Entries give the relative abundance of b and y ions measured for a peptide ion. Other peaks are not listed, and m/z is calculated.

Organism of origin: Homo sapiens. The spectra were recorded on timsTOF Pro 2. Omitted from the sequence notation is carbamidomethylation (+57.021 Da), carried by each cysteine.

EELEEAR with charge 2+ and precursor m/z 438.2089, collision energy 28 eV
246.1561 24 y2
259.0925 10 b2
372.1765 9 b3
375.1987 70 y3
501.2191 14 b4
504.2412 100 y4
617.3253 95 y5
746.3679 43 y6

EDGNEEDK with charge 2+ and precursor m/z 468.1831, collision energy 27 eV
262.1397 100 y2
520.2249 34 y4
545.1838 34 b5
634.2679 40 y5
691.2893 36 y6

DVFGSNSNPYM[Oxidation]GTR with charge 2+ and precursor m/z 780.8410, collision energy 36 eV
333.1881 62 y3
362.1711 18 b3
419.1925 44 b4
480.2235 85 y4
506.2245 45 b5
643.2868 65 y5
707.2995 42 b7
740.3396 67 y6
821.3424 60 b8
854.3825 100 y7
941.4146 53 y8
1055.4575 45 y9
1199.5110 22 y11

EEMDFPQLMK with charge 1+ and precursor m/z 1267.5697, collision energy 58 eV
505.1599 31 b4
616.3487 87 y5
749.2811 26 b6
763.4171 100 y6
990.4237 87 b8

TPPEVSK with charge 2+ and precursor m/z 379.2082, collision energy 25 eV
234.1448 28 y2
296.1605 45 b3
333.2133 100 y3
425.2031 67 b4
462.2558 58 y4
559.3086 85 y5
656.3614 32 y6

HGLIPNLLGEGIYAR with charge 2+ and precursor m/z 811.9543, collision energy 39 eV
195.0876 31 b2
308.1717 19 b3
409.2194 4 y3
421.2558 100 b4
518.3085 10 b5
579.3250 11 y5
745.4355 12 b7
765.3890 9 y7
858.5196 12 b8
878.4730 28 y8
1202.6528 8 y11

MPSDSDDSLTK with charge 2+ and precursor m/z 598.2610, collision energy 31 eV
248.1605 54 y2
316.1326 98 b3
361.2445 60 y3
431.1595 100 b4
448.2766 71 y4
563.3035 42 y5
678.3304 40 y6
765.3625 75 y7
880.3894 38 y8
967.4214 44 y9
1064.4742 98 y10

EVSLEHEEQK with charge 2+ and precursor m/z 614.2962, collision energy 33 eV
275.1714 100 y2
316.1503 14 b3
404.2140 73 y3
533.2566 56 y4
670.3155 54 y5
695.3359 35 b6
799.3581 35 y6
824.3785 41 b7
912.4421 39 y7
953.4211 52 b8
999.4742 14 y8
1081.4796 52 b9
1098.5426 31 y9

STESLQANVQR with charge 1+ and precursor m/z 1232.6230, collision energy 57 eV
303.1775 100 y2
318.1296 96 b3
405.1616 96 b4
587.3260 27 y5
646.3043 29 b6
831.3843 24 b8
915.5007 31 y8
930.4527 22 b9
1044.5432 20 y9